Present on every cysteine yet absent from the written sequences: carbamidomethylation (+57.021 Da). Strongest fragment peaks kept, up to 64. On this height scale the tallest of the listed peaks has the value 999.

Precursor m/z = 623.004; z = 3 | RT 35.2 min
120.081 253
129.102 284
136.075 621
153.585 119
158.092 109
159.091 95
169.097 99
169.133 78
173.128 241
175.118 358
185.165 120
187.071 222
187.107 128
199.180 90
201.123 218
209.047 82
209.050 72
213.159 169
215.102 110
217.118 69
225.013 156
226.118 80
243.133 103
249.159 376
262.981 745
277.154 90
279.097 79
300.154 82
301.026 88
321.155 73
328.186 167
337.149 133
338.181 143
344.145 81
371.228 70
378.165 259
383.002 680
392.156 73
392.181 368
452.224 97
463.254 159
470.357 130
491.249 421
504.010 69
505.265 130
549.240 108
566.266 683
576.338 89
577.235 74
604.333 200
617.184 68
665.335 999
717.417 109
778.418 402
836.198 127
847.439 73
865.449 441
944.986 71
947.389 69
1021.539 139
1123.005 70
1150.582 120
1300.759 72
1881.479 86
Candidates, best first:
- IYDVIIEGVSLVNNYR - firm, 99%
Molecular formula: C85H135N21O26
Calculated mass: 1865.9887 Da
Intensity explained: 67%
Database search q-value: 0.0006
Observed mass: 1865.990 Da
Labelled peaks: y1+ at 175.12, y2+ at 338.18, y3+ at 452.22, y4+ at 566.27, y5+ at 665.34, y6+ at 778.42, y7+ at 865.45, y9+ at 1021.54, y10+ at 1150.58, b2+ at 277.15, b3+ at 392.18, b4+ at 491.25, b5+ at 604.33, b6+ at 717.42, y1-NH3+ at 158.09, y2-NH3+ at 321.16, y4-NH3+ at 549.24, y7-H2O+ at 847.44, a2+ at 249.16, a4+ at 463.25, a5+ at 576.34, internal VS-H2O at 169.10, internal SL-CO at 173.13, internal VI-CO at 185.17, internal EG at 187.07, internal VS at 187.11, internal SL at 201.12, internal VI at 213.16, internal DV at 215.10, internal IE at 243.13, internal YD at 279.10, internal IEG at 300.15, internal DVI at 328.19, internal YDV at 378.17, internal NNY at 392.16, Y immonium at 136.08

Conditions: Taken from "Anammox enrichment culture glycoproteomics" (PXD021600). Species in the dataset: Candidatus Kuenenia stuttgartensis and Candidatus Brocadia sapporoensis. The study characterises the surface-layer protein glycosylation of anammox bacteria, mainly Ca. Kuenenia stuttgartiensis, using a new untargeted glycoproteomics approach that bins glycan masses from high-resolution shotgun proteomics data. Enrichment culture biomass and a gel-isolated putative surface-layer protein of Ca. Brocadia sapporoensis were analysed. Recorded for this sample: material: enrichment culture biomass. Protein cleavage by trypsin. For these measurements the instrument was Q Exactive and fragmentation was done by HCD.